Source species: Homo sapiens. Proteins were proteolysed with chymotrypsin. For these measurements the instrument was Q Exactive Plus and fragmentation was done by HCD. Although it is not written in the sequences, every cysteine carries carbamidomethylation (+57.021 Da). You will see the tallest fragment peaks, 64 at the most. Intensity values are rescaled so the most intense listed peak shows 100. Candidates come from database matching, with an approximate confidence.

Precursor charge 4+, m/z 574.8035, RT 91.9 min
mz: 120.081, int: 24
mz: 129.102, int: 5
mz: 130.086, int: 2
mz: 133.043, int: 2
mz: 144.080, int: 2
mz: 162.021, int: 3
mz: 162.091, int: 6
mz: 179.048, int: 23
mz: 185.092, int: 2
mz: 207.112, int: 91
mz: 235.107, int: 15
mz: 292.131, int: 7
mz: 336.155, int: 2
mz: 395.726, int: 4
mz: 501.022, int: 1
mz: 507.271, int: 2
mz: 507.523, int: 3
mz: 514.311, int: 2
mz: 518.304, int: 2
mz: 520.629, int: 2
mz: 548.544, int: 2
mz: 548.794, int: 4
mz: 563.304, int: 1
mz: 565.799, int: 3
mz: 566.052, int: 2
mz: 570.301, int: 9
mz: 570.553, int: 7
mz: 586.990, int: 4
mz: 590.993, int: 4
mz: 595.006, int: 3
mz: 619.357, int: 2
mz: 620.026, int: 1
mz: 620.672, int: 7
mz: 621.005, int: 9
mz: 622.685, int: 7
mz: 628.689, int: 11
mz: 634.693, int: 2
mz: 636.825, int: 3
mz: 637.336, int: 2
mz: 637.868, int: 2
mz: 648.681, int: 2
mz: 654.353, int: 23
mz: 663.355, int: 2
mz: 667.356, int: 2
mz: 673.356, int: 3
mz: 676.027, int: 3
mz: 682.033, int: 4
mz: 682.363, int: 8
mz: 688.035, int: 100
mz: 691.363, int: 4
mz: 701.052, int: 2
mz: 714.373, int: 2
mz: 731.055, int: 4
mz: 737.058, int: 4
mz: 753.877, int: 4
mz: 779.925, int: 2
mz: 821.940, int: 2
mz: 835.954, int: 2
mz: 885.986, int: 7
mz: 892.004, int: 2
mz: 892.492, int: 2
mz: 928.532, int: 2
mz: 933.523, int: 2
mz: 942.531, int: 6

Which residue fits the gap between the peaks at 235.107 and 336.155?
The difference is 101.048, which corresponds to threonine (T), residue mass 101.048.

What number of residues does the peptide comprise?
Length: 19 residues.

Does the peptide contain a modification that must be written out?
Negative.

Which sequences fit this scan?
SFTTTAEREIVRDIKEKLC - 99%

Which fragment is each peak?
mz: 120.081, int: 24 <F immonium>
mz: 129.102, int: 5 <?>
mz: 130.086, int: 2 <?>
mz: 133.043, int: 2 <C(cam) immonium>
mz: 144.080, int: 2 <?>
mz: 162.021, int: 3 <?>
mz: 162.091, int: 6 <?>
mz: 179.048, int: 23 <y1>
mz: 185.092, int: 2 <?>
mz: 207.112, int: 91 <a2>
mz: 235.107, int: 15 <b2>
mz: 292.131, int: 7 <y2>
mz: 336.155, int: 2 <b3>
mz: 395.726, int: 4 <y6^2>
mz: 501.022, int: 1 <?>
mz: 507.271, int: 2 <?>
mz: 507.523, int: 3 <?>
mz: 514.311, int: 2 <?>
mz: 518.304, int: 2 <?>
mz: 520.629, int: 2 <?>
mz: 548.544, int: 2 <?>
mz: 548.794, int: 4 <?>
mz: 563.304, int: 1 <y13^3>
mz: 565.799, int: 3 <?>
mz: 566.052, int: 2 <?>
mz: 570.301, int: 9 <precursor-H2O^4>
mz: 570.553, int: 7 <precursor-NH3^4>
mz: 586.990, int: 4 <y14^3>
mz: 590.993, int: 4 <?>
mz: 595.006, int: 3 <?>
mz: 619.357, int: 2 <?>
mz: 620.026, int: 1 <?>
mz: 620.672, int: 7 <y15^3>
mz: 621.005, int: 9 <y15^3 13C>
mz: 622.685, int: 7 <?>
mz: 628.689, int: 11 <?>
mz: 634.693, int: 2 <?>
mz: 636.825, int: 3 <?>
mz: 637.336, int: 2 <?>
mz: 637.868, int: 2 <?>
mz: 648.681, int: 2 <?>
mz: 654.353, int: 23 <y16^3>
mz: 663.355, int: 2 <?>
mz: 667.356, int: 2 <?>
mz: 673.356, int: 3 <?>
mz: 676.027, int: 3 <?>
mz: 682.033, int: 4 <?>
mz: 682.363, int: 8 <?>
mz: 688.035, int: 100 <y17^3>
mz: 691.363, int: 4 <?>
mz: 701.052, int: 2 <?>
mz: 714.373, int: 2 <?>
mz: 731.055, int: 4 <?>
mz: 737.058, int: 4 <y18^3>
mz: 753.877, int: 4 <b13^2>
mz: 779.925, int: 2 <?>
mz: 821.940, int: 2 <?>
mz: 835.954, int: 2 <y13-NH3^2>
mz: 885.986, int: 7 <?>
mz: 892.004, int: 2 <?>
mz: 892.492, int: 2 <?>
mz: 928.532, int: 2 <?>
mz: 933.523, int: 2 <?>
mz: 942.531, int: 6 <?>

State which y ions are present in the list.
y1, y2, y6, y13, y14, y15, y16, y17 and y18.